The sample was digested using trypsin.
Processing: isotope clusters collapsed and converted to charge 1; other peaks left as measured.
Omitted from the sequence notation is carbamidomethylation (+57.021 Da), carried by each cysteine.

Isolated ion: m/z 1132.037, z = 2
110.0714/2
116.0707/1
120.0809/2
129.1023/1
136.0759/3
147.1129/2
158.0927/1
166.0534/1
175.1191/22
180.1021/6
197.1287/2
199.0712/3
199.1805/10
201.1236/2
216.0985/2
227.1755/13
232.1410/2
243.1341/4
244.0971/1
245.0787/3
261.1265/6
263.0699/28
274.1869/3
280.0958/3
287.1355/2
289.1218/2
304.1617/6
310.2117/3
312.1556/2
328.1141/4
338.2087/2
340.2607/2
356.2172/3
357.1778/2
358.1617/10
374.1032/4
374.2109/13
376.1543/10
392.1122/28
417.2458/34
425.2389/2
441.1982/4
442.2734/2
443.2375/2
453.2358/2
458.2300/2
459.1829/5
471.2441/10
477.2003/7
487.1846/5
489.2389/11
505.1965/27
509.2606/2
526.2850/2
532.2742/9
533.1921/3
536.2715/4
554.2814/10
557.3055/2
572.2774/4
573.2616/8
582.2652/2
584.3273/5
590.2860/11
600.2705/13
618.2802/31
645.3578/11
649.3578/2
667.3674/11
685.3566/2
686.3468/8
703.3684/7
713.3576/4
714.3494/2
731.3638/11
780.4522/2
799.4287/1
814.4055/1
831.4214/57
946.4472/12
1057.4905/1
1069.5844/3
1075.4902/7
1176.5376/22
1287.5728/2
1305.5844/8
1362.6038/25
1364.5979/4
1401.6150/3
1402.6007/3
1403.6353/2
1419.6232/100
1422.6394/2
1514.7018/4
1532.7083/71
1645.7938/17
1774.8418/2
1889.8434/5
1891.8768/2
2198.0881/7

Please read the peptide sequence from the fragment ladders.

With m/z 1132.037 and charge 2+, the precursor has a neutral mass of 2262.059 Da.

y ladder, read from the C-terminal end, beginning with water plus a proton (19.018):
y1 175.1191: +156.1013 = R
y2 304.1617: +129.0426 = E
y3 417.2458: +113.0841 = L/I
y4 532.2742: +115.0284 = D
y5 645.3578: +113.0836 = L/I
y ion 831.4214: +186.0636 = tentatively W, or A + D, or E + G, order unknown
y ion 946.4472: +115.0258 = D
y ion 1075.4902: +129.0430 = E
y ion 1176.5376: +101.0474 = T
y ion 1305.5844: +129.0468 = E
y ion 1362.6038: +57.0194 = G
y ion 1419.6232: +57.0194 = G
y ion 1532.7083: +113.0851 = L/I
y ion 1645.7938: +113.0855 = L/I
y ion 1774.8418: +129.0480 = E
Delta (MH+ - last y): 488.22 = an unresolved gap

Start at 1.007 (a proton) and follow the b series from the N-terminus:
b2 227.1755: +226.1682 = a gap consistent with L/I + L/I
b3 374.2109: +147.0354 = M(+15.99)
b4 489.2389: +115.0280 = D
b5 618.2802: +129.0413 = E
b6 731.3638: +113.0836 = L/I

What the steps support is [226.1682 Da]M[Oxidation]DELLGGETED[186.0636 Da]LDLER; they leave the rest open. L = Leu or Ile.

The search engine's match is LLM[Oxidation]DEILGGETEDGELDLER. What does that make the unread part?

226.1682 = LL (calculated 226.168)
186.0636 = GE (calculated 186.064)
Total: 2262.057 Da calculated, 2262.059 Da from the precursor.

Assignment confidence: very strong
Explained peaks: 158.0927 = y(1)-NH3; 175.1191 = y(1); 199.1805 = a(2); 227.1755 = b(2); 243.1341 = int EI; 245.0787 = int DE; 261.1265 = int LM[Oxidation]; 263.0699 = int M[Oxidation]D; 287.1355 = y(2)-NH3; 304.1617 = y(2); 310.2117 = b(3)-CH4SO; 338.2087 = int EIL-H2O; 356.2172 = int EIL; 357.1778 = int LGGE; 358.1617 = int DEI; 374.1032 = int M[Oxidation]DE-H2O; 374.2109 = b(3); 376.1543 = int LM[Oxidation]D; 392.1122 = int M[Oxidation]DE; 417.2458 = y(3); 425.2389 = b(4)-CH4SO; 471.2441 = int DEIL; 489.2389 = b(4); 505.1965 = int LM[Oxidation]DE; 532.2742 = y(4); 554.2814 = b(5)-CH4SO; 590.2860 = a(5); 600.2705 = b(5)-H2O; 618.2802 = b(5); 645.3578 = y(5); 667.3674 = b(6)-CH4SO; 703.3684 = a(6); 713.3576 = b(6)-H2O; 731.3638 = b(6); 780.4522 = b(7)-CH4SO; 831.4214 = y(7); 946.4472 = y(8); 1075.4902 = y(9); 1176.5376 = y(10); 1287.5728 = y(11)-H2O; 1305.5844 = y(11); 1362.6038 = y(12); 1401.6150 = y(13)-H2O; 1402.6007 = y(13)-NH3; 1419.6232 = y(13); 1514.7018 = y(14)-H2O; 1532.7083 = y(14); 1645.7938 = y(15); 1774.8418 = y(16)